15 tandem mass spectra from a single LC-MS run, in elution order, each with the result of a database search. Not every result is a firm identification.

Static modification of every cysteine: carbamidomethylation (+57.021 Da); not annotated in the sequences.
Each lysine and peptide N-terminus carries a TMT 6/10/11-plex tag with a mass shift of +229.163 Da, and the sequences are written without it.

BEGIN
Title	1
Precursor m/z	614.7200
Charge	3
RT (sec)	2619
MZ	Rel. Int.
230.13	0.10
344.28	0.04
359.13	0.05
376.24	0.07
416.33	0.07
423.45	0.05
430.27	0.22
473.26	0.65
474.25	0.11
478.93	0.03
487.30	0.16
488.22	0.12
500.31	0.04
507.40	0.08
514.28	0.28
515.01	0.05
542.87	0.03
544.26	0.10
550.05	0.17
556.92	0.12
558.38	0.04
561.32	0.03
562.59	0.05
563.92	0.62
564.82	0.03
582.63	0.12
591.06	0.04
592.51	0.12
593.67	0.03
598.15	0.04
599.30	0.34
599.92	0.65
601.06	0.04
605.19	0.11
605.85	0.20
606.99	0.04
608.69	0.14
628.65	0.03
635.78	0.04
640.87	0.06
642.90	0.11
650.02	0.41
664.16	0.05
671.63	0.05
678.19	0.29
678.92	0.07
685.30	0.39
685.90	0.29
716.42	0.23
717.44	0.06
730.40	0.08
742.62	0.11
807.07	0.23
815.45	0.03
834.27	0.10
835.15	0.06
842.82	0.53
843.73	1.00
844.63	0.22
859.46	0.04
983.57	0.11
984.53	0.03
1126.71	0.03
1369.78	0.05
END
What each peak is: 376.24 = y1 +K, 473.26 = y2 +P, 544.26 = y3 +A, 716.42 = y5 +TA, 815.45 = y6 +V, 983.57 = y8 +PA, 742.62 = y10++ +E[Methyl]K, 859.46 = b3 +EE[Methyl]K, 430.27 = b3++, 478.93 = b4++ +P, 514.28 = b5++ +A, 1126.71 = b6 +V, 563.92 = b6++, 650.02 = b8++ +TA, 1369.78 = b9 +A, 685.30 = b9++, 640.87 = b8-H2O++, 605.85 = b7-NH3++ or b7-H2O++, 608.69 = precursor-H2O+++, 717.44 = y5 isotope, 984.53 = y8 isotope
Peptide: EE[Methyl]KPAVTAAPK (80%); or E[Methyl]EKPAVTAAPK (5%)
The doubt is over which residue is modified.

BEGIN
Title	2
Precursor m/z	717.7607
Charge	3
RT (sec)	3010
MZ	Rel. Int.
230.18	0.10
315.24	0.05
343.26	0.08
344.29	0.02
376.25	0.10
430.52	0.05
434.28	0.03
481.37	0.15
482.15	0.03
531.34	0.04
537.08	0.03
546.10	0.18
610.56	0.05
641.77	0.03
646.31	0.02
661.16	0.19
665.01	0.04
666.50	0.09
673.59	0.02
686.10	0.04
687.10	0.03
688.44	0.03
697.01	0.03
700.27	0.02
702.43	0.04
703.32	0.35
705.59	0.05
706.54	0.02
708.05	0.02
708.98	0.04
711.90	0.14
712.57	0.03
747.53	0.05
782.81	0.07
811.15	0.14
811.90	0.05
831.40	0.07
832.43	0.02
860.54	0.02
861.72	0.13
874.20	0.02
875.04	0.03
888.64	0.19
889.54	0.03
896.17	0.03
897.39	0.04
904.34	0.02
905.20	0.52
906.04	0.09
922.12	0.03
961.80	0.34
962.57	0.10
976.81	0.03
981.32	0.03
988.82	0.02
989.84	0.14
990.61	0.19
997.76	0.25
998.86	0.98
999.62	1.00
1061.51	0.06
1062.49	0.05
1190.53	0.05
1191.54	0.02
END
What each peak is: no assignments
Peptide: no peptide assigned

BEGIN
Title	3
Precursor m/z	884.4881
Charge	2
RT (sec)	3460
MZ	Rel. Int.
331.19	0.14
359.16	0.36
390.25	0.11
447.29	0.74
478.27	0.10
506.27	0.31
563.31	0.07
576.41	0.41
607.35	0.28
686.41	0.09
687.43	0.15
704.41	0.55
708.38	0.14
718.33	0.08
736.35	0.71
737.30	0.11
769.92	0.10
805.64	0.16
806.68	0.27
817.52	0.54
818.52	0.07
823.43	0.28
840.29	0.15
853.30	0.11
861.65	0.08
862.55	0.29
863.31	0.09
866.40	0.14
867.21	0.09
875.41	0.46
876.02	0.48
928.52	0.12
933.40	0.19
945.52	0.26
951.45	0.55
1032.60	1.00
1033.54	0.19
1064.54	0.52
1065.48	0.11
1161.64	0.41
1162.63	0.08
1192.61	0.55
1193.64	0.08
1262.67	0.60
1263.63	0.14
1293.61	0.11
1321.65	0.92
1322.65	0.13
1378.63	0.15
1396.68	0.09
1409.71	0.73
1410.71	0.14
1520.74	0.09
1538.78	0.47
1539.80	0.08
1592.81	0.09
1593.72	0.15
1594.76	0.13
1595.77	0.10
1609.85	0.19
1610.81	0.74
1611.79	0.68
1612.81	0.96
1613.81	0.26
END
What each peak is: no assignments
Peptide: no reliable match

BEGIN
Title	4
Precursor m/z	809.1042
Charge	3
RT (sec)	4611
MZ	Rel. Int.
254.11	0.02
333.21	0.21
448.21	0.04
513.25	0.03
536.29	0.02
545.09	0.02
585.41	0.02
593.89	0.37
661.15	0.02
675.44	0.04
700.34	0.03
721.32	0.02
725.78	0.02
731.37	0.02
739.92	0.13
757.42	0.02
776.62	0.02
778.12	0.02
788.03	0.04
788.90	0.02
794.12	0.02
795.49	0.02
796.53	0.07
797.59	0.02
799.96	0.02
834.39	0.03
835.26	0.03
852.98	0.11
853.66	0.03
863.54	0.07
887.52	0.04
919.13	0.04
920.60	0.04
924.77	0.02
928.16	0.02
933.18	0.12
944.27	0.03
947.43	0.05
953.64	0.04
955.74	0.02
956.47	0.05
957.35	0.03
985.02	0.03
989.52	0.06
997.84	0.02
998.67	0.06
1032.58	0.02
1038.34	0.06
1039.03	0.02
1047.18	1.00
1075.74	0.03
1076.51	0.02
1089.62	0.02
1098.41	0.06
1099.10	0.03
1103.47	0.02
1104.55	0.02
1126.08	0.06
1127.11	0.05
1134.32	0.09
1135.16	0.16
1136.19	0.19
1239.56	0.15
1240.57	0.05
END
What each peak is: no assignments
Peptide: no peptide assigned

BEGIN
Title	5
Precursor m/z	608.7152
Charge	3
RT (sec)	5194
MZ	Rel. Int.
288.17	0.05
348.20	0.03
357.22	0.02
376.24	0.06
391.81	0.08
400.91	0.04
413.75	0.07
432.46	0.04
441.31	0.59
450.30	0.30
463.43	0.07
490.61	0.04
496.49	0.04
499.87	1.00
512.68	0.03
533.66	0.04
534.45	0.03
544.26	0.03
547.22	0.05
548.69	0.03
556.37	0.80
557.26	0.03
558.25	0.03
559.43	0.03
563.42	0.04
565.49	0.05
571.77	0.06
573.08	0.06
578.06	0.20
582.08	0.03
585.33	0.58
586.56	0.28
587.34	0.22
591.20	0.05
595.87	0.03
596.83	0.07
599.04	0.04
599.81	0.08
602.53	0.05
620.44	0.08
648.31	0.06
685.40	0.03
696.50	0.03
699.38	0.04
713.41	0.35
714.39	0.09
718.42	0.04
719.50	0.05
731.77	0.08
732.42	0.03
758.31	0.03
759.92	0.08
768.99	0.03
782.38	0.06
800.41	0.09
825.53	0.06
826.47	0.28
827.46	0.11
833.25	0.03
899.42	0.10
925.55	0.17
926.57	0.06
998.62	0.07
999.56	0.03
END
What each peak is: no assignments
Peptide: unknown

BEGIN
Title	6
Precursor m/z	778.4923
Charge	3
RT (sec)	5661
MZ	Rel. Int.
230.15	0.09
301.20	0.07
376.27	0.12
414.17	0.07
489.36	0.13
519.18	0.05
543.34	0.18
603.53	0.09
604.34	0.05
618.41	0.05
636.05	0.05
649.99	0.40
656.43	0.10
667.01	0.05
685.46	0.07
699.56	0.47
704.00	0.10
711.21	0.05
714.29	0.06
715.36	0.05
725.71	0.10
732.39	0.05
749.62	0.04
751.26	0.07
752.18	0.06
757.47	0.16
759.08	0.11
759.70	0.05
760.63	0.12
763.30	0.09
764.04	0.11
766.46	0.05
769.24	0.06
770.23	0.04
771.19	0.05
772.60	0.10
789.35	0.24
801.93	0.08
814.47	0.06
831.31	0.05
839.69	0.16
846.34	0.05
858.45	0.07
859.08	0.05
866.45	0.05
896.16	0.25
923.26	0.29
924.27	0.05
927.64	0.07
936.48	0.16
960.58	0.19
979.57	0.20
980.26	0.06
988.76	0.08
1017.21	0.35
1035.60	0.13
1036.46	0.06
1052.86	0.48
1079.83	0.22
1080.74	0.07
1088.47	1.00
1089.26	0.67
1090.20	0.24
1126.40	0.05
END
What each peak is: no assignments
Peptide: unknown

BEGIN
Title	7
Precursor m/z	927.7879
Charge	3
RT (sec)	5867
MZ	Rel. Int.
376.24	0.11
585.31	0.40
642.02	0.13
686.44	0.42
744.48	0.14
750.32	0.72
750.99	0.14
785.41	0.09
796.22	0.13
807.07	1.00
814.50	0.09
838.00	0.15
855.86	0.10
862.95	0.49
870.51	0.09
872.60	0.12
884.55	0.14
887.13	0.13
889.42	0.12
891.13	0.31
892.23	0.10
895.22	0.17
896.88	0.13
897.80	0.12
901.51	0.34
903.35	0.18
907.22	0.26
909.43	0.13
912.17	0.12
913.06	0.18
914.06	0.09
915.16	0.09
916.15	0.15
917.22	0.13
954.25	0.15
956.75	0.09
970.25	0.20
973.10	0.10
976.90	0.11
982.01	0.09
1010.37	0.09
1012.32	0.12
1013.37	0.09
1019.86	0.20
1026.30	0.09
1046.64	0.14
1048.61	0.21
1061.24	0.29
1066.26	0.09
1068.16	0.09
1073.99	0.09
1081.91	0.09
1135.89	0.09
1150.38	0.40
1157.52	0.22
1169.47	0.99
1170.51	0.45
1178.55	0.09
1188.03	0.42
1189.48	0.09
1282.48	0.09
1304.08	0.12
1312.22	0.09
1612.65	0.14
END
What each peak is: 785.41 = y6, 1169.47 = y10, 585.31 = y10++, 1282.48 = y11 +I, 642.02 = y11++, 870.51 = y15++, 1048.61 = y19++, 686.44 = b4, 1157.52 = b9, 750.32 = b12++ +PNM, 1612.65 = b13 +I, 807.07 = b13++, 855.86 = b14++ +P, 913.06 = b15++ +D, 1304.08 = b22++, 1170.51 = y10 isotope
Peptide: TLEIPGN[Deamidated]SDPNMIPDGDFNSYVR (75%); or another sequence or form (25%)

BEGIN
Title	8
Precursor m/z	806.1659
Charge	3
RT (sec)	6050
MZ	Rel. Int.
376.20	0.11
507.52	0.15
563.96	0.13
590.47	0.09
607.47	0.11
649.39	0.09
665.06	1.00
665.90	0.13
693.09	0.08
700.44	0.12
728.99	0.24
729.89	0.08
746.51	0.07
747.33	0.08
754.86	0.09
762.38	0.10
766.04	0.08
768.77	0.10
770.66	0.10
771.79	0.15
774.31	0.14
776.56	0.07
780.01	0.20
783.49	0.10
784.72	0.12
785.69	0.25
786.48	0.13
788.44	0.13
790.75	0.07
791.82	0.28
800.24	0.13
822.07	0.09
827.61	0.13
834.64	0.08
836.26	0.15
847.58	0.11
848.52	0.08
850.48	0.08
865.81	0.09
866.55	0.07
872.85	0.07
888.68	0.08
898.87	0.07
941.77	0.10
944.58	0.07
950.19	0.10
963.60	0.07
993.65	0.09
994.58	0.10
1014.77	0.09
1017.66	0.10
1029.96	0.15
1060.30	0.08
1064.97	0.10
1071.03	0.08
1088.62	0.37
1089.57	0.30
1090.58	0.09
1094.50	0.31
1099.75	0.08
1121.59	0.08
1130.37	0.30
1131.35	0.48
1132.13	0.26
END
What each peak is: no assignments
Peptide: no peptide assigned

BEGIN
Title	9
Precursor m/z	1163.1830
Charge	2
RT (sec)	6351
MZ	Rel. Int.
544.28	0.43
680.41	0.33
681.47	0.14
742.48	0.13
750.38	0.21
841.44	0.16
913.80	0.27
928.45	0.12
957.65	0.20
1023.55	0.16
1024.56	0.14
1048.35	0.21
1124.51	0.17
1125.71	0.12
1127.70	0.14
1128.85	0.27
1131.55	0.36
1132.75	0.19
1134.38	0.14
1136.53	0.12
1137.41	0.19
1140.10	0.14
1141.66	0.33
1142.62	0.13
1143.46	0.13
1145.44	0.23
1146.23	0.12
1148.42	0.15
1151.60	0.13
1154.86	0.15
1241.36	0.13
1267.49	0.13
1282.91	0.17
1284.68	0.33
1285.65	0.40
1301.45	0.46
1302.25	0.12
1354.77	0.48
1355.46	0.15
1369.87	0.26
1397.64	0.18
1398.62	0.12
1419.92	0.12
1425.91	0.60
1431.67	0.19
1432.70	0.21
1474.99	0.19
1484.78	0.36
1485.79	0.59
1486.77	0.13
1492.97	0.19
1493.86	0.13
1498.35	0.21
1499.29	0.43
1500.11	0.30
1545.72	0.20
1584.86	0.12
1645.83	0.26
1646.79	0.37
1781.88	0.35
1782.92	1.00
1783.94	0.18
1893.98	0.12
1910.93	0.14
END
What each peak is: 680.41 = y6, 1284.68 = y12, 1397.64 = y13 +L, 1484.78 = y14 +S, 1781.88 = y17 +PTV, 544.28 = b3 +SVQ, 742.48 = b5 +PT, 841.44 = b6 +V, 928.45 = b7 +S, 1431.67 = b12, 1645.83 = b14 +IT, 1285.65 = b11-NH3, 1023.55 = y9 or b8-H2O, 681.47 = y6 isotope, 1398.62 = y13 isotope, 1432.70 = b12 isotope
Peptide: SVQPTVSLGGFEITPPVVLR (90%)
Modified residues: only the fixed ones
Cleavage: one end was not made by the enzyme
Stretches of unproven order: S1-Q3, P4-T5, G9-E12, I13-T14, P15-R20

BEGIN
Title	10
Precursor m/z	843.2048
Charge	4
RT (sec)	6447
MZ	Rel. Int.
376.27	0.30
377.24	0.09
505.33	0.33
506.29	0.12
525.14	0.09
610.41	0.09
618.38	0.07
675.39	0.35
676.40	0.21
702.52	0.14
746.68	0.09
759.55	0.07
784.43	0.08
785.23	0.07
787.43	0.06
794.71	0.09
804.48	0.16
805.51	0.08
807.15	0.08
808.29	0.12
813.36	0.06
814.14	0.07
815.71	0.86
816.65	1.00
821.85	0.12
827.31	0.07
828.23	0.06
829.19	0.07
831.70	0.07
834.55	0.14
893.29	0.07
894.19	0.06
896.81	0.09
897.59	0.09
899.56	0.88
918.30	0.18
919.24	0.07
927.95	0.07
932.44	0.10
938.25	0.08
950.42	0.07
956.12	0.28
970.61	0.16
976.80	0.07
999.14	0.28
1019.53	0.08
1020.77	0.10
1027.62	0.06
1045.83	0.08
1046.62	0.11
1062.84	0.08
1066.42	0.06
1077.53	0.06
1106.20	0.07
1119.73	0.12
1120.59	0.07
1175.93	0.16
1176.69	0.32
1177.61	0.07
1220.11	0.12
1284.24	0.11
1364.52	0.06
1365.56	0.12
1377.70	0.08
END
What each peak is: 376.27 = y1 +K, 505.33 = y2 +E, 618.38 = y3 +L, 675.39 = y4 +G, 804.48 = y5 +E, 932.44 = y6 +Q, 1019.53 = y7 +S, 821.85 = y12++, 525.14 = b8++, 759.55 = b13++, 815.71 = b14++ +I, 938.25 = b16++ +PF, 1119.73 = b19++ +TDF, 1175.93 = b20++ +L, 1220.11 = b21++ +S, 787.43 = y5-NH3, 1377.70 = y10-NH3, 807.15 = b14-H2O++, 377.24 = y1 isotope, 506.29 = y2 isotope, 805.51 = y5 isotope
Peptide: DGIEPGHIPGTVN[Deamidated]IPFTDFLSQEGLEK (35%); or another sequence or form (65%)

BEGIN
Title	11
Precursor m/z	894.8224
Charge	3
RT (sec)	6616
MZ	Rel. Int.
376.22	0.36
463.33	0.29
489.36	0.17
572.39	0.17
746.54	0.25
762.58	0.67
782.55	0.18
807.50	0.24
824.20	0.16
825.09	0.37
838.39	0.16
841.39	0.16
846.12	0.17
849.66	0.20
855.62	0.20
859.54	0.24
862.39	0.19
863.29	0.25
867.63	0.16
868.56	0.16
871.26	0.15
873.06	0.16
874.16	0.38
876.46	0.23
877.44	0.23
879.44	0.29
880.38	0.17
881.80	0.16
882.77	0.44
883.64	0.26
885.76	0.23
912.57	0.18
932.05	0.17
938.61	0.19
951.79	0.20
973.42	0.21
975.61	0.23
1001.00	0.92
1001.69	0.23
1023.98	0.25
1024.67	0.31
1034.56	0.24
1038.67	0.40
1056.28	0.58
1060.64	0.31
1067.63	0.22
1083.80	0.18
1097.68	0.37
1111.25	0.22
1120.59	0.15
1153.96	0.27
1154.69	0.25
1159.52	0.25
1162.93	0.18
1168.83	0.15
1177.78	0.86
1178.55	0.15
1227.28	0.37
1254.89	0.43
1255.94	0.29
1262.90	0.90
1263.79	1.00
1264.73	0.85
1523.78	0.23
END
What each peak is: 376.22 = y1 +K, 489.36 = y2 +I, 807.50 = y5 +GNF, 1034.56 = y7 +NI, 1523.78 = y11, 762.58 = y11++, 855.62 = y12++ +W, 912.57 = y13++ +N, 1056.28 = y16++ +SSL, 1120.59 = y17++ +E, 1177.78 = y18++ +N, 572.39 = b3 +VNE, 746.54 = b5 +SS, 859.54 = b6 +L, 973.42 = b7 +N, 1159.52 = b8 +W, 825.09 = b12++, 881.80 = b13++ +N, 938.61 = b14++ +I, 1023.98 = b16++ +GN, 1097.68 = b17++ +F, 1153.96 = b18++ +I, 841.39 = b6-H2O, 873.06 = b13-H2O++
Peptide: VNESSLNWPQLENIGNFIK with a sodium ion in place of a proton (+21.982 Da) (unlocalised) (90%)

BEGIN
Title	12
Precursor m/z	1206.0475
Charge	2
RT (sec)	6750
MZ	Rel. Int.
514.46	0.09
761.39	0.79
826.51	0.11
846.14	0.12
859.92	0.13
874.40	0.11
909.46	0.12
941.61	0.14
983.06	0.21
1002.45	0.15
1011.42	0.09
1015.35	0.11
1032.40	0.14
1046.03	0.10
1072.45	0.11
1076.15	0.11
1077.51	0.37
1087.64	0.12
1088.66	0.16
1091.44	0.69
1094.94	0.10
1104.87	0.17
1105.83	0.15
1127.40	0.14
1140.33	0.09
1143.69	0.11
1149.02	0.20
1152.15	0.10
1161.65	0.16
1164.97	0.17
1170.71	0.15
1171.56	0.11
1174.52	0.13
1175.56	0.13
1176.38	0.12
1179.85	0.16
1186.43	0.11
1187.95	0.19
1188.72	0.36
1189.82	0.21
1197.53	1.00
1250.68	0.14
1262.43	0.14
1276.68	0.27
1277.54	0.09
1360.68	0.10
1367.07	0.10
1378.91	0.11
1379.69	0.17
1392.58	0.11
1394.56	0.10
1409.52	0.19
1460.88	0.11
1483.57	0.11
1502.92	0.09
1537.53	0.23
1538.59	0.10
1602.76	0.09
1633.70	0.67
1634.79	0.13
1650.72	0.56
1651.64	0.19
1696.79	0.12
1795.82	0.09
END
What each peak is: no assignments
Peptide: unassigned

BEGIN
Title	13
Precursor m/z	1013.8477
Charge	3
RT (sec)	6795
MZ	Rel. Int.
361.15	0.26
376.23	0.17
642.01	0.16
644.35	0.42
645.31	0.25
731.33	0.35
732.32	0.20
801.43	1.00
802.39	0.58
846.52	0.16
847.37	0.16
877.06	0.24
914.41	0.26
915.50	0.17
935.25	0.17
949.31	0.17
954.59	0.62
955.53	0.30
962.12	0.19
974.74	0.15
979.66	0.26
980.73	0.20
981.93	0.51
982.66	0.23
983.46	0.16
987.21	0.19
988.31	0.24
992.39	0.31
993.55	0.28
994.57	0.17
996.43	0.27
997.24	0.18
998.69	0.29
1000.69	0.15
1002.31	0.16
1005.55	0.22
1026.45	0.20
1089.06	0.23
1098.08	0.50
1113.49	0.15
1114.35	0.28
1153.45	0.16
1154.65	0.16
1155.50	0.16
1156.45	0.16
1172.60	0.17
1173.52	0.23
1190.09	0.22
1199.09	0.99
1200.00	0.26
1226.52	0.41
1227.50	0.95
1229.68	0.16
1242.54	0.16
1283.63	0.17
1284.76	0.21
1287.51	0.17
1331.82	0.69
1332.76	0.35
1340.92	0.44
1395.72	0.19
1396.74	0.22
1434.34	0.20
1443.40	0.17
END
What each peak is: 361.15 = y3 +N[Deamidated]AR, 644.35 = y6 +PSV, 731.33 = y7 +S, 846.52 = y8 +D, 1172.60 = y10 +YY, 1287.51 = y11 +D, 1227.50 = y22++, 1026.45 = b8, 1154.65 = b9 +Q, 1283.63 = b10 +E, 1396.74 = b11 +L, 877.06 = b14++ +NEL, 1155.50 = y10-NH3 or b18++, 732.32 = y7 isotope
Peptide: VEQ[Deamidated]IAAIAQELNELDYYDSPSVN[Deamidated]AR (35%); or VEQIAAIAQ[Deamidated]ELNELDYYDSPSVN[Deamidated]AR (25%); or VEQIAAIAQELN[Deamidated]ELDYYDSPSVN[Deamidated]AR (15%); or another sequence or form (25%)
The doubt is over which residue is modified.

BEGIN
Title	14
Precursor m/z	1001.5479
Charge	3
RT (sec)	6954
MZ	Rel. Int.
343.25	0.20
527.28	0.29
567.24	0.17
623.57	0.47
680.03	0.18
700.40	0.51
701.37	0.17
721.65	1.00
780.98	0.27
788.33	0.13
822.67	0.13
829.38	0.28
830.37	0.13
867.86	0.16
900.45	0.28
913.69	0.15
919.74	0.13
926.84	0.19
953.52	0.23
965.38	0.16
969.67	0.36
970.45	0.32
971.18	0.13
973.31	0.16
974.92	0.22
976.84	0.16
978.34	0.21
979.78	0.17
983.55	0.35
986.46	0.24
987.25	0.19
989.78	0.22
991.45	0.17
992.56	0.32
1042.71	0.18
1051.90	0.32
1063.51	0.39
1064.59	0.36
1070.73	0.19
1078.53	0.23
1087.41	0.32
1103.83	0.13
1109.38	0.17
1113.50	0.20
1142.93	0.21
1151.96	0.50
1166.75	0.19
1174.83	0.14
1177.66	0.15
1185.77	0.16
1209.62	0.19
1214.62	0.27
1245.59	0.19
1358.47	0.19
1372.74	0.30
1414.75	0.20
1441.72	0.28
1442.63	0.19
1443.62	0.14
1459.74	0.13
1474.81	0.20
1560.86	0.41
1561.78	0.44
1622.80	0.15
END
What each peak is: 700.40 = y6, 829.38 = y7 +E, 900.45 = y8 +A, 1063.51 = y9 +Y, 1441.72 = y13, 721.65 = y13++, 822.67 = y15++ +DS, 1113.50 = y20++, 343.25 = b1 +L, 527.28 = b3 +PS, 1474.81 = b12, 1561.78 = b13 +S, 1051.90 = b18++, 1087.41 = b19++ +A, 1151.96 = b20++ +E, 1358.47 = b24++, 1414.75 = b25++ +L, 986.46 = b8-H2O, 1078.53 = b19-H2O++, 701.37 = y6 isotope, 830.37 = y7 isotope, 1442.63 = y13 isotope
Peptide: LPSPPGPQ[Deamidated]ELLDSPPALYAEPLDSLR (35%); or another sequence or form (65%)

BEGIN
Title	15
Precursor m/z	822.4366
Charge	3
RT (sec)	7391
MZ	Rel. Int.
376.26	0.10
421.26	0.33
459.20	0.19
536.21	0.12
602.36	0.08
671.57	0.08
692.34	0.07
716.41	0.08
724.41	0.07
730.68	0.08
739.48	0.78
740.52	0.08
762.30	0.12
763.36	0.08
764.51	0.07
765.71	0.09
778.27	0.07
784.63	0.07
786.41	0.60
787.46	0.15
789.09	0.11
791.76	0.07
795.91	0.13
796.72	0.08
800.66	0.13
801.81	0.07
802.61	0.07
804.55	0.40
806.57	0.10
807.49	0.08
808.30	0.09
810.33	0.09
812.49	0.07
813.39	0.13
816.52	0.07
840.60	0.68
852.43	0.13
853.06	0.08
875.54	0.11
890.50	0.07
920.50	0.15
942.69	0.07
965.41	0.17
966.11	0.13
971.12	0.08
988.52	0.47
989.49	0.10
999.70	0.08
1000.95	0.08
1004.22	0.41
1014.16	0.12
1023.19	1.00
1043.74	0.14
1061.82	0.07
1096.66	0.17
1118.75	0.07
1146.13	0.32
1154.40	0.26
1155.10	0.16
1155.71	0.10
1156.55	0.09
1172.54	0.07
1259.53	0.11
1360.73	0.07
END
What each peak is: 421.26 = y3 +FVR, 536.21 = y4 +D, 762.30 = y6 +PE, 875.54 = y7 +L, 988.52 = y8 +L, 840.60 = y15++, 1004.22 = y18++ +VLD, 459.20 = b2 +ND, 786.41 = b5 +VLD, 739.48 = b12++, 795.91 = b13++ +L, 852.43 = b14++ +L, 965.41 = b16++ +PE, 1023.19 = b17++ +D, 1096.66 = b18++ +F, 1146.13 = b19++ +V, 1014.16 = b17-H2O++, 816.52 = precursor-H2O+++, 763.36 = y6 isotope, 787.46 = b5 isotope, 989.49 = y8 isotope
Peptide: NDVLDSLGISPDLLPEDFVR plus a sodium ion in place of a proton (+21.982 Da), site not determined (90%)

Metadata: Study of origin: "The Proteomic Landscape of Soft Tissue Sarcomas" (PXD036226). The sample was taken from Homo sapiens. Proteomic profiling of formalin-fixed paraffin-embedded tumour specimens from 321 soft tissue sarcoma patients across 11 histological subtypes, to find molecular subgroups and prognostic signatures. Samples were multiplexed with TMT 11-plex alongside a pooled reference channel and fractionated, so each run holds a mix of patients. The sample: material: formalin-fixed paraffin-embedded tumour tissue; clinical group: soft tissue sarcoma; mixed: 10 sarcoma patient samples plus pooled reference; fraction: high-pH fraction 05. Digestion protease: trypsin. Instrument: Orbitrap Fusion Lumos, CID. Low-resolution MS/MS; allow 0.5 m/z on fragment masses.